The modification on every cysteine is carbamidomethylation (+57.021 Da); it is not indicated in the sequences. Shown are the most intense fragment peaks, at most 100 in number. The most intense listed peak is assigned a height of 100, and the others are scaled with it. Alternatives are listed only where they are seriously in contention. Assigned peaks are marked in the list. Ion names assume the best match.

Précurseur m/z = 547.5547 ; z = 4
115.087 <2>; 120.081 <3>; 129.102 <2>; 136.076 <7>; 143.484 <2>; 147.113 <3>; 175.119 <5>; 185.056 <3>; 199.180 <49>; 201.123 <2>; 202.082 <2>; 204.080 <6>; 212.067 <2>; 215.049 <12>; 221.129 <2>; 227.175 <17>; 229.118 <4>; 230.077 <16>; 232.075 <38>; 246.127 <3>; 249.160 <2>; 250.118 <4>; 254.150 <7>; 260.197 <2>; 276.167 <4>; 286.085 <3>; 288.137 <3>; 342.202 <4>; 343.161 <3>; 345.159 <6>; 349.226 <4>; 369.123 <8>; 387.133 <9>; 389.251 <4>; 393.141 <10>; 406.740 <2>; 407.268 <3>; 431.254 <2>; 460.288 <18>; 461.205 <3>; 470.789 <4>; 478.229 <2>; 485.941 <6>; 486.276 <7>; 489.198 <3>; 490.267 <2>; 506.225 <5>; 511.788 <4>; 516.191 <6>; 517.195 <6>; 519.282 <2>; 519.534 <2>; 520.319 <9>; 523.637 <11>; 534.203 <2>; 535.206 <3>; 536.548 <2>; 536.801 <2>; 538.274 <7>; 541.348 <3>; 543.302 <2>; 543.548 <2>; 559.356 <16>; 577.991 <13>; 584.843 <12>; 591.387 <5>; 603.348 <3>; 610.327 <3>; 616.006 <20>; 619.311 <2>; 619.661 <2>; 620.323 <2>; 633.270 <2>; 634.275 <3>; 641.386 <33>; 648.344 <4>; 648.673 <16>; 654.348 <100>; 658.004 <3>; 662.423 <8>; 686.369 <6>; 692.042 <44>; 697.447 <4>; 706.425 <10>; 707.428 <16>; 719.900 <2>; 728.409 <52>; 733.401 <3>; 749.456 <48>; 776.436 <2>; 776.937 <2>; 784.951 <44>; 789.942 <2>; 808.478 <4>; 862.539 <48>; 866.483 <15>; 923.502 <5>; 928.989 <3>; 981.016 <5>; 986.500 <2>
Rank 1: unidentified

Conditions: The material is from Caenorhabditis elegans. Sample conditions: treatment: BS3 cross-linking; dose: 0.5 mM BS3; extract: in-gel trypsin digest of cross-linked bands. Digested with trypsin. Measurements were performed with Orbitrap Ascend as the instrument.